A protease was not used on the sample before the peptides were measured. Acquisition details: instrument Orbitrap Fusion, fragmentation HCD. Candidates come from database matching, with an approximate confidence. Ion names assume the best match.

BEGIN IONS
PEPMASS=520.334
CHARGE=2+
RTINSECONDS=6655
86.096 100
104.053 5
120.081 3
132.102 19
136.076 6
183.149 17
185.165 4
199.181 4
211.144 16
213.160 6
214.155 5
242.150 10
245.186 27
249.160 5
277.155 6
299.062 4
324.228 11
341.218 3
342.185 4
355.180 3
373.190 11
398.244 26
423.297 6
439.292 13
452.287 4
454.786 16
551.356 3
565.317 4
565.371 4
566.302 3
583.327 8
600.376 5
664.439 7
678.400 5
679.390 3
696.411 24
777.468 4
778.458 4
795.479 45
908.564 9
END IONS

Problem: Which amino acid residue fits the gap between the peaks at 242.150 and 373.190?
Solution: Difference 131.040, in line with methionine (M) (residue mass 131.040).

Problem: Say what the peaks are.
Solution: {"Imm-L/I": 86.10, "Imm-M": 104.05, "y1": 132.10, "PI-CO internal": 183.15, "IV-CO internal": 185.17, "PI internal": 211.14, "IV internal": 213.16, "a2": 214.16, "b2": 242.15, "y2": 245.19, "PII internal": 324.23, "LMP internal": 342.19, "b3-H2O": 355.18, "b3": 373.19, "PIIV internal": 423.30, "b5-H2O": 565.32, "b5-NH3": 566.30, "b5": 583.33, "b6-H2O": 678.40, "b6-NH3": 679.39, "b6": 696.41, "b7-H2O": 777.47, "b7-NH3": 778.46, "b7": 795.48, "b8": 908.56}

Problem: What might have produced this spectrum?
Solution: QLMPIIVLI (99%)

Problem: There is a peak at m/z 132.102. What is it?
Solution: mz=132.102; ion=y1; description=the last residue (I), charge 1+